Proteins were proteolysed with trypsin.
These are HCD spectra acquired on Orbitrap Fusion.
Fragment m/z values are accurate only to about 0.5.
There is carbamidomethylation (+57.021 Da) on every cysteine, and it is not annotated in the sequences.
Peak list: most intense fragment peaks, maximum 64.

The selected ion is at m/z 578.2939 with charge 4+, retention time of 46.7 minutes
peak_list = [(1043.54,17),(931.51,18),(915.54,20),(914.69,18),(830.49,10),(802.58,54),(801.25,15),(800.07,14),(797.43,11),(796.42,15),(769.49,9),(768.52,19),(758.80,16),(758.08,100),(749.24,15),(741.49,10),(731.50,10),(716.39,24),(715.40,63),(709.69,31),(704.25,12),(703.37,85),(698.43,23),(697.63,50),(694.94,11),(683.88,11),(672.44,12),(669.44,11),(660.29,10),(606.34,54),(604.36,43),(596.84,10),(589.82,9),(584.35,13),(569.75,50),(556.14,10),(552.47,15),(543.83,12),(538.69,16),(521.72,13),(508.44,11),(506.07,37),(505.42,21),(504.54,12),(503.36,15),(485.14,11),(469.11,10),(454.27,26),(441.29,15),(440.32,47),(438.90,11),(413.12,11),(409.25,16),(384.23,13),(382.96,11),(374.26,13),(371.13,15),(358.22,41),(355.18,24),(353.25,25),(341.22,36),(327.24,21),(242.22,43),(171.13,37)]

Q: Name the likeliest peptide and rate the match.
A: RLGIPCVPGSEGGVTDPDEAKR (confidence 99%)

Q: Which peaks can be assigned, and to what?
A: a2 242.22 | b3 327.24 | y6^2 358.22 | y3 374.26 | b4 440.32 | b4 isotope 441.29 | y4 503.36 | b6 697.63 | b6 isotope 698.43 | y14^2 709.69 | y6 715.40 | y6 isotope 716.39 | y15^2 758.08 | b7 796.42 | y7 830.49 | y8 931.51

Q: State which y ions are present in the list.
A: y3, y4, y6, y7, y8, y14 and y15.

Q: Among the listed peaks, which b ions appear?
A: b3, b4, b6 and b7.